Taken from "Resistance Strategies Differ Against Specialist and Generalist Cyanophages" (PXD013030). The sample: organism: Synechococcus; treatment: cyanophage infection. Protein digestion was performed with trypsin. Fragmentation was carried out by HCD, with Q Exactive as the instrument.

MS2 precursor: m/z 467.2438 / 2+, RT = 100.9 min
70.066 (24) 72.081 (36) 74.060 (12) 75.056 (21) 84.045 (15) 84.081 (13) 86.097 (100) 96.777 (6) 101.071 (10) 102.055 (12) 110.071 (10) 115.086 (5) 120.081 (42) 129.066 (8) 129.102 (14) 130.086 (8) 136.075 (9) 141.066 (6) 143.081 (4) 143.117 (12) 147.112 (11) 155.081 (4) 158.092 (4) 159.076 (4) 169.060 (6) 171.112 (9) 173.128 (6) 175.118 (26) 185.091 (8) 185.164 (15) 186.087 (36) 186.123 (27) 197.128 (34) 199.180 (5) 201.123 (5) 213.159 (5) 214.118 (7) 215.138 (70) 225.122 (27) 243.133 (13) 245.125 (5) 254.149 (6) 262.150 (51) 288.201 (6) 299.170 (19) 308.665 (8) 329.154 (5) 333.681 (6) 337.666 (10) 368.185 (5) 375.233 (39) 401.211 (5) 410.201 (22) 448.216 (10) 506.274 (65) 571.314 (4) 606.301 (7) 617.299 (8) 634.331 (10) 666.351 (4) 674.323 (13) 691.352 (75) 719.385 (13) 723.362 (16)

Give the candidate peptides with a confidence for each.
ELGQMISR (near certain, 99%)

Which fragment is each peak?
[(84.045, "imm(E-H2O)"), (86.097, "imm(L/I)"), (101.071, "imm(Q)"), (102.055, "a1"), (143.117, "int. LG-CO"), (158.092, "y1-NH3"), (171.112, "int. LG"), (173.128, "int. IS-CO"), (175.118, "y1"), (186.087, "int. GQ"), (201.123, "int. IS"), (215.138, "a2"), (225.122, "b2-H2O"), (243.133, "b2"), (245.125, "y2-NH3"), (262.150, "y2"), (299.170, "int. LGQ"), (308.665, "y5-H2O 2+"), (337.666, "y6-NH3 2+"), (375.233, "y3"), (410.201, "b4-H2O"), (506.274, "y4"), (617.299, "y5-NH3"), (634.331, "y5"), (674.323, "y6-NH3"), (691.352, "y6")]